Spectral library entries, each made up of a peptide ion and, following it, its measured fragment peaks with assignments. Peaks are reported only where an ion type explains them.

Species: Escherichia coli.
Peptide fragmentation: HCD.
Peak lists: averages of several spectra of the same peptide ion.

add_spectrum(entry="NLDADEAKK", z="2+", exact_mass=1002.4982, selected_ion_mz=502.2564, mz=[129.103, 130.087, 147.113, 200.140, 228.135, 275.208, 302.099, 346.246, 431.143, 475.288, 590.315, 661.354, 776.380], intensity=[100, 9, 22, 89, 18, 9, 10, 9, 9, 8, 8, 17, 65], label=["y1-H2O", "y1-NH3", "y1", "a2", "b2", "y2", "internal-DAD", "y3", "internal-DADE", "y4", "y5", "y6", "y7"])
Est. probability: 0.99